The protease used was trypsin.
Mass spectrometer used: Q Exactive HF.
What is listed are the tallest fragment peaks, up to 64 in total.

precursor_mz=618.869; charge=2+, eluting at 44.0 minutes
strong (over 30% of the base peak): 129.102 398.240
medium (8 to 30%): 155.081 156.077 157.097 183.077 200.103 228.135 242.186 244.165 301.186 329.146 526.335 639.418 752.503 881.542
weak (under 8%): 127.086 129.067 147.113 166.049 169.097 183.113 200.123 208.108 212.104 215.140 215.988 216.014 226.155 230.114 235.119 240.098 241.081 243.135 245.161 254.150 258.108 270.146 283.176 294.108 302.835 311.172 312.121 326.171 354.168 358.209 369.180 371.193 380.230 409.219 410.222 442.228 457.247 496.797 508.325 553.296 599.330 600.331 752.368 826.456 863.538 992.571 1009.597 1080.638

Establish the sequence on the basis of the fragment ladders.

The neutral mass calculated from the precursor m/z 618.869 and charge 2+ is 1235.723 Da.

In the y series, reading runs from the C-terminus and begins at water plus a proton (19.018):
y1 147.113: +128.095 = K
y2 244.165: +97.052 = P
y3 301.186: +57.021 = G
y4 398.240: +97.054 = P
y5 526.335: +128.095 = K
y6 639.418: +113.083 = L/I
y7 752.503: +113.085 = L/I
y8 881.542: +129.039 = E
y9 1009.597: +128.055 = Q
y10 1080.638: +71.041 = A
Gap between the last y ion and the whole peptide (MH+): 156.09 = possibly R, or G + V (order not shown)

b series (read from the N-terminus; start 1.007, a proton):
b? 157.097: +156.090 = possibly R, or G + V (order not shown)
b? 228.135: +71.038 = A

So far the sequence reads {156.090}AQELLKPGPK, with masses in place of the unread parts. I and L are not distinguished.

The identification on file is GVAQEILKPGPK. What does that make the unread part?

The gap of 156.090 is GV, calculated 156.090.
The peptide's calculated mass is 1235.724 Da.

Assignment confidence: very high, 99%
Ions assigned: internal PG-CO (127.09) | a2 (129.10) | y1 (147.11) | internal PG (155.08) | b2 (157.10) | internal AQ (200.10) | internal EI-CO (215.14) | y2-H2O (226.16) | b3 (228.14) | internal QE-CO (230.11) | internal QE-H2O (240.10) | internal LK (242.19) | internal EI (243.14) | y2 (244.17) | internal QE (258.11) | y3-H2O (283.18) | y3 (301.19) | internal AQE (329.15) | internal QEI (371.19) | y4-H2O (380.23) | y4 (398.24) | internal AQEI (442.23) | y9-NH3 2+ (496.80) | y5 (526.34) | y6 (639.42) | y7 (752.50) | y8-H2O (863.54) | y8 (881.54) | y9-NH3 (992.57) | y9 (1009.60) | y10 (1080.64)